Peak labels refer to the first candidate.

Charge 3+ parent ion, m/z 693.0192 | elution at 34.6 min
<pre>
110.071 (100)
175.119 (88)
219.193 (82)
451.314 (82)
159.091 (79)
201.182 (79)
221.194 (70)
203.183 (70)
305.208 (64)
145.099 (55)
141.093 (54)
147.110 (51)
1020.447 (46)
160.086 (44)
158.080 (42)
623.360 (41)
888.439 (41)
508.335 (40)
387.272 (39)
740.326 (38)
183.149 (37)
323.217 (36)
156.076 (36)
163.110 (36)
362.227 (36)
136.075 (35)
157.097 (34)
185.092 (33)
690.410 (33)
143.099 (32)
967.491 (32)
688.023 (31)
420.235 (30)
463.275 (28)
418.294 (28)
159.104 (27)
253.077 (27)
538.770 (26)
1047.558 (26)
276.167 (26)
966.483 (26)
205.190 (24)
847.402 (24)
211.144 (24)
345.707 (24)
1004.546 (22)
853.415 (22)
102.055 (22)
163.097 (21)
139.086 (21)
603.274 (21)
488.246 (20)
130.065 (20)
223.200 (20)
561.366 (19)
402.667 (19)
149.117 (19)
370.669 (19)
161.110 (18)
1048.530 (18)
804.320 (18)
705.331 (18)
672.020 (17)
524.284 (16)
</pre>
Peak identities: {"102.055": "imm. E", "110.071": "imm. H", "175.119": "y1", "276.167": "y2", "345.707": "b3++", "370.669": "y6-CH4SO++", "402.667": "y6++", "488.246": "y4-CH4SO", "524.284": "b6++", "561.366": "b2", "603.274": "y5-CH4SO", "690.410": "b3", "740.326": "y6-CH4SO", "804.320": "y6", "853.415": "y7-CH4SO", "1047.558": "b6"}
Interpretation: K(+304.21)QELEDILHDM(+15.99)ETR
Confidence: uncertain, 40%

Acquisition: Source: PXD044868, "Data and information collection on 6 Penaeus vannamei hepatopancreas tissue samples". Origin (species): Penaeus vannamei. The sample: material: hepatopancreas; treatment: white spot syndrome virus infection; time: 12 h post infection. The proteins underwent trypsin digestion. Acquired on Q Exactive HF.